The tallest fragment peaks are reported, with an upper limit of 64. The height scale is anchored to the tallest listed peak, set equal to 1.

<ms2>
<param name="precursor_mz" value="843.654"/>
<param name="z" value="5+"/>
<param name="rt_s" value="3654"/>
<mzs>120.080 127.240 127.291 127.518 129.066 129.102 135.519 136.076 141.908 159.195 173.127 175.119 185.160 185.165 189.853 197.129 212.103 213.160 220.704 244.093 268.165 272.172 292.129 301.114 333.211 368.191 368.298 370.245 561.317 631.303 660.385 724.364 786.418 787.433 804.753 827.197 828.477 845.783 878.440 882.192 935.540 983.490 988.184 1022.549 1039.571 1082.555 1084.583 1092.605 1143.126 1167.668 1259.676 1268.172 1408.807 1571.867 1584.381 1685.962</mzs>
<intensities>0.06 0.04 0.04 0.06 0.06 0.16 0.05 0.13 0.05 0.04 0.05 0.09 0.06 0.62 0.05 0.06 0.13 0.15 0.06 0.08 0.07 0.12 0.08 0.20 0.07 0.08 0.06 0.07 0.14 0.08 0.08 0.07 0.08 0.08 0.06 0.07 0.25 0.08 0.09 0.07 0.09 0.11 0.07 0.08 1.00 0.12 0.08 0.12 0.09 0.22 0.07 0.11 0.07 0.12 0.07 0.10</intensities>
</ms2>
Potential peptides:
- VIDGQINLRDAVNGTISYTNEAGKIYQLKPNPAVLIC(cam)R, 90%
Molecular formula: C185H305N53O57S
Theoretical neutral mass: 4213.2318 Da
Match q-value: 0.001
From protein: Malate synthase A (aceB, P08997)
Taxon: Escherichia coli
Order taken from the database: V1-I2, D3-I16, S17-Y18, N20-A22, G23-I25, Q27-L28, P30-N31, P32-A33, L35-C37
Fragment matches:
175.119 → y1
561.317 → y4
660.385 → y5
828.477 → y7
1039.571 → y9
1167.668 → y10
1408.807 → y12
1571.867 → y13
935.540 → y16^2+
1092.605 → y19^2+
1143.126 → y20^2+
1268.172 → y22^2+
845.783 → y22^3+
213.160 → b2
1022.549 → y9-NH3
185.165 → a2
129.066 → AG internal
212.103 → PN internal
244.093 → NE internal
268.165 → PAV internal
292.129 → YQ internal
301.114 → DGQ internal
370.245 → QLK internal
136.076 → imm(Y)

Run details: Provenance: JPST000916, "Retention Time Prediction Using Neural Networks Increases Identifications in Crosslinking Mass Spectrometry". Sample: Escherichia coli. Conditions of this sample: material: Fanconi anaemia monoubiquitin ligase complex; extract: SCX fractionation; fraction: SCX 17. Protease: trypsin. Instrument | Q Exactive.